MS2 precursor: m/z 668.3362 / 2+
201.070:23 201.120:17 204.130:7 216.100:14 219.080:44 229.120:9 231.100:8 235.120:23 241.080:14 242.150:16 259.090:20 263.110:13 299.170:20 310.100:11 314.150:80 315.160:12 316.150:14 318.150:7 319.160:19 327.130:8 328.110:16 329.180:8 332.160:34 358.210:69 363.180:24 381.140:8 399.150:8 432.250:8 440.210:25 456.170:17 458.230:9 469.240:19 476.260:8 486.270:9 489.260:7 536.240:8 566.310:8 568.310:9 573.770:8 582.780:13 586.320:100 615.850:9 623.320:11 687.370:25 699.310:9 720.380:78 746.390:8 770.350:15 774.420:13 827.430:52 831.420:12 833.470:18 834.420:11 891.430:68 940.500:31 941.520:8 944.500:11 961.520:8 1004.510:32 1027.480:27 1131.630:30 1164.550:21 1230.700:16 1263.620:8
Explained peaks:
319.160 → y3+
432.250 → y4+
489.260 → y5+
586.320 → y6+
687.370 → y7+
891.430 → y9+
1004.510 → y10+
219.080 → b2+
332.160 → b3+
568.310 → y6-H2O+
827.430 → y9-CH4SO+
201.070 → b2-H2O+
314.150 → b3-H2O+
318.150 → LGM(ox) internal
ID: MSILGM(ox)TPGLGDK
How sure: almost certain
Could also be: none
Chemical formula: C56H98N14O19S2
Monoisotopic mass: 1334.6574 Da
Precursor error: +0.3 ppm
Intensity explained: 39%
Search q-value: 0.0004
From protein: Glutamate dehydrogenase 1, mitochondrial (Glud1, P10860)
Position in protein: 290-302
Taxon: Rattus norvegicus
Measured neutral mass: 1334.658 Da
Order taken from the database: M1-S2, G5-M6, G11-K13

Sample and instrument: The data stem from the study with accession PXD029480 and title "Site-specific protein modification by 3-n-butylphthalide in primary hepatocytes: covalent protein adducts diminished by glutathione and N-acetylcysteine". The biological source of the sample is Rattus norvegicus. The study compares the hepatotoxicity of 3-n-butylphthalide and its major metabolites in primary human and rat hepatocytes, and maps covalent protein adducts formed by the reactive metabolite 3-OH-NBP. It also tests whether glutathione or N-acetylcysteine reduces these adducts. The single deposited run appears to be a control sample from rat hepatocytes. Enzyme: trypsin. MS instrument: Q Exactive HF-X.